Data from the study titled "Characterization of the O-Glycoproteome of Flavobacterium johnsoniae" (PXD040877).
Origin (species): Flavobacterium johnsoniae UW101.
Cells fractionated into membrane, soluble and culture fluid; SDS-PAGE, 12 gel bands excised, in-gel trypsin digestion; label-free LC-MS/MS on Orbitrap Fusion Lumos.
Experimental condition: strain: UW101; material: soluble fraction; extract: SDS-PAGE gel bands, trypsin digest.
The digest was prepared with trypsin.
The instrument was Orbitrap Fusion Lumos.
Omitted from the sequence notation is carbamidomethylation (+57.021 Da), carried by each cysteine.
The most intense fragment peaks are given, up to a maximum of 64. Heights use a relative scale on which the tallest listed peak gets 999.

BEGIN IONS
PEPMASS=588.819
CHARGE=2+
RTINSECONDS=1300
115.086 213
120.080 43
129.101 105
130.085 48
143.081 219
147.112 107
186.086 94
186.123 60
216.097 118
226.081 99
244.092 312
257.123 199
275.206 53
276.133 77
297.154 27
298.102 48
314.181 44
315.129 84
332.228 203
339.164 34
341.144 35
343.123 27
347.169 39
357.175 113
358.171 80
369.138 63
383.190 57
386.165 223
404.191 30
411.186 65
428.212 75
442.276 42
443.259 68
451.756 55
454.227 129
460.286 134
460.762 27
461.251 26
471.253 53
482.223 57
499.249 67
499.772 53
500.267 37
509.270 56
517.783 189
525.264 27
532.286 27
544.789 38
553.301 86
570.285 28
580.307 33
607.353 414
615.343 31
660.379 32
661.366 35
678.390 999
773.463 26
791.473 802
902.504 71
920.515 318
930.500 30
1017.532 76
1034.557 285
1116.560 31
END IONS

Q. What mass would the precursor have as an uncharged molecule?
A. 1175.623 Da, which is the difference m/z − 1.00728 multiplied by 2.

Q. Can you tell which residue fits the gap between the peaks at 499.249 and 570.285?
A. The residue matching the gap of 71.036 is alanine (A), residue mass 71.037.

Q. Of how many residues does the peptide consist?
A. The peptide has 11 residues.

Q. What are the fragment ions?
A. y1 147.112 | y2 275.206 | y3 332.228 | y4 460.286 | y5 607.353 | y6 678.390 | y7 791.473 | y8 920.515 | y8^2+ 460.762 | y9 1034.557 | y9^2+ 517.783 | y10^2+ 553.301 | b2 143.081 | b3 257.123 | b4 386.165 | b5 499.249 | b6 570.285 | y1-H2O 129.101 | y1-NH3 130.085 | y4-H2O 442.276 | y4-NH3 443.259 | y6-NH3 661.366 | y8-H2O 902.504 | y8-H2O^2+ 451.756 | y9-NH3 1017.532 | y9-NH3^2+ 509.270 | y10-NH3^2+ 544.789 | b4-NH3 369.138 | b5-NH3 482.223 | a2 115.086 | a4 358.171 | a5 471.253 | precursor-NH3^2+ 580.307 | int AN 186.086 | int GK 186.123 | int NE-CO 216.097 | int NE-H2O 226.081 | int NE 244.092 | int FQ 276.133 | int QGK 314.181 | int ANE 315.129 | int NEL-H2O 339.164 | int AFQ 347.169 | int NEL 357.175 | int AFQG 404.191 | int ANEL 428.212 | int FQGK 461.251 | imm. F 120.080

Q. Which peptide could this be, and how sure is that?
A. AANELAFQGKK (confidence 99%)

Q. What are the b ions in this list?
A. b2, b3, b4, b5 and b6.